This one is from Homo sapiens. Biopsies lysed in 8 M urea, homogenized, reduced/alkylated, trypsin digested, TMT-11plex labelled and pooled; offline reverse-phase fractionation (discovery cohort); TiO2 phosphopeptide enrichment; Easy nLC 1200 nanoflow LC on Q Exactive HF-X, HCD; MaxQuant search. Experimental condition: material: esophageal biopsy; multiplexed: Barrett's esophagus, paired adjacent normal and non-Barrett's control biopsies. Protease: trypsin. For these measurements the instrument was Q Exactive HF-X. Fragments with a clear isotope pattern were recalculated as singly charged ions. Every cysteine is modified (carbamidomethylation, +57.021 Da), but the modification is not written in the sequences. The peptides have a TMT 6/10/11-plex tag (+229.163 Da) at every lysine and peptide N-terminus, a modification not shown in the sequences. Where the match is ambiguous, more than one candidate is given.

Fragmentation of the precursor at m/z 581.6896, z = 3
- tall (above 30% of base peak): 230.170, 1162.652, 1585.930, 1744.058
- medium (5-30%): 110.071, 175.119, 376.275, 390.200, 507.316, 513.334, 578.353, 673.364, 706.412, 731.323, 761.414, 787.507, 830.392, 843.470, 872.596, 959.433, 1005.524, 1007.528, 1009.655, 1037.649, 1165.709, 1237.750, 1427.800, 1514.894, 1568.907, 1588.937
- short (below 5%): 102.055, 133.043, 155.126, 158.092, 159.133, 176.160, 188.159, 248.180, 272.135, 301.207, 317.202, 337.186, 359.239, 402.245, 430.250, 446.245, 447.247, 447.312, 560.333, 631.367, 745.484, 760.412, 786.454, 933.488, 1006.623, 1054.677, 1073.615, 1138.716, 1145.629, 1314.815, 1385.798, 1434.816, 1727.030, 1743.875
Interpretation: AEKLHQAMK
Match probability: 0.99
Mods: only the fixed ones
Calculated mass: 1742.0481 Da
Precursor error: -0.7 ppm
Bond coverage: 8 of 8
Taxon: Homo sapiens
Precursor neutral mass: 1742.047 Da
Termini: one end was not made by the enzyme
Order taken from the database: none
Matched peaks: 102.06: imm E; 110.07: imm H; 230.17: intact tag; 301.21: b1; 376.28: y1; 430.25: b2; 507.32: y2; 578.35: y3; 706.41: y4; 787.51: b3; 843.47: y5; 1009.66: a5; 1037.65: b5; 1165.71: b6